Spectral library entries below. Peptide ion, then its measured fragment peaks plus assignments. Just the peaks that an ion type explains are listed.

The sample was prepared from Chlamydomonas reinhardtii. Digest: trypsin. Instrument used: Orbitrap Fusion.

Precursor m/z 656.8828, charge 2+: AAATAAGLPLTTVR
143.081	10	b2
214.118	15	b3
297.155	28	b4-18
315.166	12	b4
368.192	27	b5-18
439.229	13	b6-18
457.241	11	b6
609.334	9	b8-18
686.419	100	y6
799.505	10	y7
856.525	96	y8
927.562	70	y9
998.599	35	y10
1099.647	11	y11
Confidence: 0.99

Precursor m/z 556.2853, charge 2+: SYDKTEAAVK
129.102	24	y1-18
130.086	25	y1-17
147.113	38	y1
223.108	100	a2
244.129	13	int(DK)
246.181	16	y2
251.102	16	b2
373.171	16	int(TEAA)
388.255	13	y4
431.237	25	y8^2+
512.768	17	y9^2+
618.345	38	y6
746.442	19	y7
861.470	52	y8
Confidence: 0.99

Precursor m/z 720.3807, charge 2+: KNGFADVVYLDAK
120.080	17	imm F
129.102	100	y1-18
136.075	25	imm Y
147.112	25	y1
218.150	24	y2
243.145	12	b2
333.175	13	y3
609.324	20	y5
1311.647	14	y12
Confidence: 0.99

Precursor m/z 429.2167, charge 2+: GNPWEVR
155.045	13	b2-17
172.072	13	b2
175.119	18	y1
256.144	12	int(PW-28)
274.187	31	y2
284.139	11	int(PW)
286.151	11	y4-18^2+
343.684	100	y5^2+
385.219	36	y3-18
403.230	33	y3
589.310	60	y4
686.362	45	y5
Confidence: 0.99

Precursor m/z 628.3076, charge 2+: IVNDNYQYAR
175.119	15	y1
185.165	60	a2
213.160	23	b2
409.219	12	y3
522.231	10	y8^2+
537.278	13	y4
619.793	9	p-17^2+
700.341	14	y5
814.385	22	y6
929.410	9	y7
1026.431	8	y8-17
1043.454	100	y8
1142.520	10	y9
Confidence: 0.99